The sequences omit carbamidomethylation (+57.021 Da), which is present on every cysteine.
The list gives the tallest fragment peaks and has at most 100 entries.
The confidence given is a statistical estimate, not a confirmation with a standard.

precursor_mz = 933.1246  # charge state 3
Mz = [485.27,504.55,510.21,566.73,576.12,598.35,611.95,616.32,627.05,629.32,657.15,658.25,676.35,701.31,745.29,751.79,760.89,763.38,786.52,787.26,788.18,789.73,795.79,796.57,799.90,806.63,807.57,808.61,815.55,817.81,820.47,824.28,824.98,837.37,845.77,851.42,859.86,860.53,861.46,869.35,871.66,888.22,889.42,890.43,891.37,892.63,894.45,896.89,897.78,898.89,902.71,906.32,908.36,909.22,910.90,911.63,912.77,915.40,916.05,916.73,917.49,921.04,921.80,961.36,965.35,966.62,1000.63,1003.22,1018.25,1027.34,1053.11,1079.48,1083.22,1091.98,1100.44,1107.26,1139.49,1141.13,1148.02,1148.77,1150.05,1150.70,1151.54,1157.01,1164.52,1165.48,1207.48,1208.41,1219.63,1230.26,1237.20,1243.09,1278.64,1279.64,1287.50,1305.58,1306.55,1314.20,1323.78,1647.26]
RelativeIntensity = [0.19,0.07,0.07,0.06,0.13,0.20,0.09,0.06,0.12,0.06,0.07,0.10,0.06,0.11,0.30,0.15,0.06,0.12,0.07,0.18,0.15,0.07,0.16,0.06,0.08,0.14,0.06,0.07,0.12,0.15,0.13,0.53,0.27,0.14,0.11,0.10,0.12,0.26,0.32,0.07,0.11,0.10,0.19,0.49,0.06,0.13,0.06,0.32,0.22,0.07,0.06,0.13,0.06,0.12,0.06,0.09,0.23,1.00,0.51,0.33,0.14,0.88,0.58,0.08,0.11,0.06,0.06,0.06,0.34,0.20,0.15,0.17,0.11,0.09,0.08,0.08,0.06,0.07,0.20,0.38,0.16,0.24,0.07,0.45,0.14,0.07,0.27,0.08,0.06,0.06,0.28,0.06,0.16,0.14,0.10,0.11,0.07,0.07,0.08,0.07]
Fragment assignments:
485.27,y4
598.35,y5 +I
745.29,y6 +F
892.63,y7 +F
1164.52,y10 +GSQ
1278.64,y11 +N
795.79,y14²⁺ +PNT
824.28,y15²⁺ +G
859.86,y16²⁺ +A
916.73,y17²⁺ +N
1018.25,y19²⁺ +MA
676.35,b7
763.38,b8 +S
894.45,b9 +M
965.35,b10 +A
1079.48,b11 +N
1150.70,b12 +A
576.12,b12²⁺
1207.48,b13 +G
817.81,b17²⁺
845.77,b18²⁺ +G
889.42,b19²⁺ +S
1027.34,b21²⁺ +QF
1100.44,b22²⁺ +F
1157.01,b23²⁺ +I
1237.20,b24²⁺ +C
815.55,y15-H2O²⁺
1148.02,b23-H2O²⁺
1314.20,b26-H2O²⁺
1151.54,b12 13C
1165.48,y10 13C
1208.41,b13 13C
1279.64,y11 13C
Putative peptide: HTGPGILSMANAGPNTNGSQFFICTAK[Label:13C(6)] (almost certain)
Modified residues: a heavy SILAC label on K27
Elemental formula: C114[13C]6H187N35O38S2
Theoretical neutral mass: 2796.3419 Da
Mass error: +3.6 ppm
Intensity explained: 37%
Backbone bonds with an ion: 16 of 26
Stretches of unproven order: H1-L7, P14-T16, T25-K27

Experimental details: The sample was sourced from Mus musculus. Sample details: strain: TtT/GF; material: cultured cells; silac mix: vehicle (light) and TGFβ (heavy); fraction: fraction 20. Digestion of the proteins employed trypsin. The mass spectrometer was LTQ Orbitrap. Fragments were measured at unit resolution, so match them within 0.5 m/z.